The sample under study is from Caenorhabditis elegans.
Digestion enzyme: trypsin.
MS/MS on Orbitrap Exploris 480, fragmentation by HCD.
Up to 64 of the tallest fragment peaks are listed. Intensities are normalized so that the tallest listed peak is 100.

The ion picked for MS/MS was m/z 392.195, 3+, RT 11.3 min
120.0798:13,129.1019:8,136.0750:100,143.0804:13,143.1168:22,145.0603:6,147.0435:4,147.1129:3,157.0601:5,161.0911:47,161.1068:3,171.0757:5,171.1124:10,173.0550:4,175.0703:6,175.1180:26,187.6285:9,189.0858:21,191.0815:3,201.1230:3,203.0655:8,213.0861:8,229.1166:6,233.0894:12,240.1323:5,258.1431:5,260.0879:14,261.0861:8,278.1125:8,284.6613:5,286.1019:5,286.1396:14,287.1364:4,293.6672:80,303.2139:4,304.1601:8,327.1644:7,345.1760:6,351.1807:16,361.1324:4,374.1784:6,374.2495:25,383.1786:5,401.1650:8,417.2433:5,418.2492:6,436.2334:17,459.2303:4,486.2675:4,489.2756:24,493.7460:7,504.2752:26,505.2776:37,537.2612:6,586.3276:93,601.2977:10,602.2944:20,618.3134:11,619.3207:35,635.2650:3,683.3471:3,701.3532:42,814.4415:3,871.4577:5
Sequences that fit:
1. TSDGIDPDAKR [very strong]
Modified residues: none
Calculated mass: 1173.5626 Da
Bonds covered: 10 of 10
Source protein: Serine/threonine-protein phosphatase 4 regulatory subunit 3-like central domain-containing protein (smk-1, H2KYN6)
Location: 1058-1068
Annotated peaks:
143.1168: int GI-CO
145.0603: int DG-CO
161.0911: a2
171.0757: b2-H2O
171.1124: int GI
173.0550: int DG
175.0703: int SD-CO
175.1180: y1
187.6285: y3++
189.0858: b2
201.1230: int ID-CO
203.0655: int SD
213.0861: int DP
229.1166: int ID
260.0879: int SDG
284.6613: y5-H2O++
286.1019: b3-H2O
286.1396: int DGI
293.6672: y5++
303.2139: y2
351.1807: y6++
361.1324: b4
374.2495: y3
401.1650: int DGID
436.2334: y8++
489.2756: y4
493.7460: y9++
537.2612: y10++
586.3276: y5
683.3471: y6-H2O
701.3532: y6
814.4415: y7
871.4577: y8